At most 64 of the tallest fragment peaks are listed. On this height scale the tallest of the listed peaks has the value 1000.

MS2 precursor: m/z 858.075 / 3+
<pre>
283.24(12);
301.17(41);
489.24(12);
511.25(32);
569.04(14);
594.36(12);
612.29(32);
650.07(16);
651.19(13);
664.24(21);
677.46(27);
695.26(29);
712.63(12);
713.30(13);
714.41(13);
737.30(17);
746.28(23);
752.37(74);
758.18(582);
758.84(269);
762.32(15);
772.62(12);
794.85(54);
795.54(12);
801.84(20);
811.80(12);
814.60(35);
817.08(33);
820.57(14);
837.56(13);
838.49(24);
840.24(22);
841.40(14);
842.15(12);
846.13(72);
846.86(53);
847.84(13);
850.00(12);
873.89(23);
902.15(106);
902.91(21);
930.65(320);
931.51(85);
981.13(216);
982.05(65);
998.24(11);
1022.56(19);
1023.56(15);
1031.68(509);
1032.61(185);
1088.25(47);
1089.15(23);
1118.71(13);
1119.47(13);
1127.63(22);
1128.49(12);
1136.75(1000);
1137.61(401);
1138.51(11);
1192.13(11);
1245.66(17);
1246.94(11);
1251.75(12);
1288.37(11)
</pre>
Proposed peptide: N(deam)GQPITTGGNYETTYIEGASDKVR
Certainty: probable
Other possibilities: -
PTMs: deamidation on N1 | Calculated monoisotopic mass: 2571.2089 Da | Matched intensity: 61% | Observed mass: 2571.203 Da
Peak identities: y15(2+) = 873.89 | y16(2+) = 902.15 | y17(2+) = 930.65 | y18(2+) = 981.13 | y19(2+) = 1031.68 | y20(2+) = 1088.25 | y21(2+) = 1136.75 | y21(3+) = 758.18 | b3 = 301.17 | b5 = 511.25 | b6 = 612.29 | y21-18(2+) = 1127.63 | b7-18 = 695.26

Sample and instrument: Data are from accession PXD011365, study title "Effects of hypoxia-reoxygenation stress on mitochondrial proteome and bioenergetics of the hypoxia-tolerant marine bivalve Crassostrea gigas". The material is from Magallana gigas. The protease here was trypsin. Fragmentation: CID. The fragment scans are low resolution (about ±0.5 m/z).